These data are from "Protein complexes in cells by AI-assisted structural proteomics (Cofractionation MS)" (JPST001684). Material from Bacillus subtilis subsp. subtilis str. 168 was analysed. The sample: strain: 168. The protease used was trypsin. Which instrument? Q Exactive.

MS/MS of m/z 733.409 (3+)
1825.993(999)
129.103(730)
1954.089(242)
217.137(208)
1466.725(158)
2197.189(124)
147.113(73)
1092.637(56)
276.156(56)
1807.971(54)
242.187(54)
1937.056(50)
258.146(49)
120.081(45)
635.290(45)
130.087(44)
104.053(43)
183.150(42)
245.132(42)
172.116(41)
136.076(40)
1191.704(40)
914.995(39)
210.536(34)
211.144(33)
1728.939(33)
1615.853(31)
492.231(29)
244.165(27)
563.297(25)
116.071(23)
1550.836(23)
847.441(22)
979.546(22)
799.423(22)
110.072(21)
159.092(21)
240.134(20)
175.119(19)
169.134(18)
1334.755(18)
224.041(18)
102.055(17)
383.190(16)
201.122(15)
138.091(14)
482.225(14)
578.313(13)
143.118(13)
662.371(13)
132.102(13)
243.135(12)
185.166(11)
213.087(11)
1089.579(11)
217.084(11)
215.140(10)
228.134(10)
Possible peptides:
- MLKPLGDRVVIELVE[+14.0157]SEEK: 85%
Mods: methylation on E15
Monoisotopic mass: 2197.2028 Da
Explained intensity: 76%
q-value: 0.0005
Organism: Bacillus subtilis
Precursor neutral mass: 2197.205 Da
Stretches of unproven order: M1-L2, G6-V10, I11-E12, L13-V14, S16-E17
Matched peaks: imm(E) at 102.055, imm(M) at 104.053, y1-H2O at 129.103, y1-NH3 at 130.087, y1 at 147.113, int PL-CO at 183.150, int PL at 211.144, int IE-CO at 215.140, int SE at 217.084, a2 at 217.137, int LK at 242.187, int IE at 243.135, b2 at 245.132, y2-H2O at 258.146, y2 at 276.156, int PLGD at 383.190, y4 at 492.231, y5 at 635.290, y14-H2O²⁺ at 799.423, y7 at 847.441, y9 at 1089.579, b12-NH3 at 1334.755, y14 at 1615.853, y15 at 1728.939, y16-H2O at 1807.971, y16 at 1825.993, y17-NH3 at 1937.056, y17 at 1954.089